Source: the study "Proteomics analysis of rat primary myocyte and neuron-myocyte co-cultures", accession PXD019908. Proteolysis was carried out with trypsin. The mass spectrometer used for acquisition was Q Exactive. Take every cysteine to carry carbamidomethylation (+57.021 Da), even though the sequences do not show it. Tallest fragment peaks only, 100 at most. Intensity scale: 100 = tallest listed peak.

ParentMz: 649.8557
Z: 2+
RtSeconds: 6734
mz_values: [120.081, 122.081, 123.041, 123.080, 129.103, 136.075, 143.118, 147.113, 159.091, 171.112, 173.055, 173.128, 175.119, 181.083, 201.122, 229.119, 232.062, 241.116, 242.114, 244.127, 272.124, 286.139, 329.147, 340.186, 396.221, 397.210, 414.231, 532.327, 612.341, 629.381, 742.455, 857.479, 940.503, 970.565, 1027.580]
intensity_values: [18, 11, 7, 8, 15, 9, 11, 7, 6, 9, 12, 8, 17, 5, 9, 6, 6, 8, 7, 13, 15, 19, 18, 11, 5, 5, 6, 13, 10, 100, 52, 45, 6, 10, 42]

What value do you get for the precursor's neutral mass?
Subtract 1.00728 from the m/z and multiply the result by 2: 1297.697 Da.

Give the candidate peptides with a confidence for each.
1) DGVGLDLPPLFR | confident

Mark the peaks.
629.38 (y5) | 742.46 (y6) | 857.48 (y7) | 1027.58 (y9) | 286.14 (int(GLD)) | 329.15 (b4) | 120.08 (imm(F)) | 175.12 (y1) | 272.12 (b3) | 244.13 (a3) | 532.33 (y4) | 173.06 (b2) | 143.12 (int(GL-28)) | 970.57 (y8) | 612.34 (y5-17) | 171.11 (int(GL)) | 201.12 (int(LD-28)) | 229.12 (int(LD))

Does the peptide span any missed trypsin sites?
None present.